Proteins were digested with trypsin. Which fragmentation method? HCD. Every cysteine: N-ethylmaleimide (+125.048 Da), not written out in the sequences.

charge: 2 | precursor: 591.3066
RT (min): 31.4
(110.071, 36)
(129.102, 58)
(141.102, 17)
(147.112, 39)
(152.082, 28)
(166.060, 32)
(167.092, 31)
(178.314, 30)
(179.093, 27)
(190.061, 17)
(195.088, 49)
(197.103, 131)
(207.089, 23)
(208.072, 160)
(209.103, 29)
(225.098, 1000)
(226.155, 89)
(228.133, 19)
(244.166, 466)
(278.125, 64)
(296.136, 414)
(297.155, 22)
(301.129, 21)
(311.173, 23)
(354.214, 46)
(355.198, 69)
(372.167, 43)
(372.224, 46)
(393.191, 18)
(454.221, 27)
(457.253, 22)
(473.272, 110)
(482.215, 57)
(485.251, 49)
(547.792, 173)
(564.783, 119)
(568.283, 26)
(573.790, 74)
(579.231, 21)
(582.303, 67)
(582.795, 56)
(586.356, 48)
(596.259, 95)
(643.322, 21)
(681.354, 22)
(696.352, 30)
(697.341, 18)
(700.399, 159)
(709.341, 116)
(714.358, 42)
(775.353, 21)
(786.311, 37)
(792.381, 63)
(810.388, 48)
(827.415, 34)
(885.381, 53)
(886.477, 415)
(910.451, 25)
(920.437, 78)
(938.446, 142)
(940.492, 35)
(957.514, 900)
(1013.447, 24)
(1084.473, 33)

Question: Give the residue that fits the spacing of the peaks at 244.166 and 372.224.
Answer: The gap equals 128.058 and corresponds to glutamine (Q), which has a residue mass of 128.059.

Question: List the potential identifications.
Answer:
1. SHAWNITQPK (very high, 99%)

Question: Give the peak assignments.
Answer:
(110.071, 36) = imm(H)
(129.102, 58) = y1-H2O
(141.102, 17) = ?
(147.112, 39) = y1
(152.082, 28) = ?
(166.060, 32) = ?
(167.092, 31) = ?
(178.314, 30) = ?
(179.093, 27) = ?
(190.061, 17) = ?
(195.088, 49) = ?
(197.103, 131) = a2
(207.089, 23) = b2-H2O
(208.072, 160) = ?
(209.103, 29) = int. HA
(225.098, 1000) = b2
(226.155, 89) = y2-H2O
(228.133, 19) = int. NI
(244.166, 466) = y2
(278.125, 64) = b3-H2O
(296.136, 414) = b3
(297.155, 22) = ?
(301.129, 21) = int. WN
(311.173, 23) = ?
(354.214, 46) = y3-H2O
(355.198, 69) = y3-NH3
(372.167, 43) = int. AWN
(372.224, 46) = y3
(393.191, 18) = ?
(454.221, 27) = a4
(457.253, 22) = ?
(473.272, 110) = y4
(482.215, 57) = b4
(485.251, 49) = int. AWNI
(547.792, 173) = y9^2
(564.783, 119) = ?
(568.283, 26) = ?
(573.790, 74) = ?
(579.231, 21) = b5-NH3
(582.303, 67) = p-H2O^2
(582.795, 56) = p-NH3^2
(586.356, 48) = y5
(596.259, 95) = b5
(643.322, 21) = ?
(681.354, 22) = ?
(696.352, 30) = ?
(697.341, 18) = ?
(700.399, 159) = y6
(709.341, 116) = b6
(714.358, 42) = ?
(775.353, 21) = ?
(786.311, 37) = ?
(792.381, 63) = b7-H2O
(810.388, 48) = b7
(827.415, 34) = ?
(885.381, 53) = ?
(886.477, 415) = y7
(910.451, 25) = a8
(920.437, 78) = b8-H2O
(938.446, 142) = b8
(940.492, 35) = y8-NH3
(957.514, 900) = y8
(1013.447, 24) = ?
(1084.473, 33) = ?

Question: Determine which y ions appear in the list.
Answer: y1, y2, y3, y4, y5, y6, y7, y8 and y9.

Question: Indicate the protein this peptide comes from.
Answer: Ubiquitin-conjugating enzyme E2 6 (RHTO0S_01e01618g, A0A061ADB0, Rhodotorula toruloides), residues 140 to 149 (shared; other genes: 1).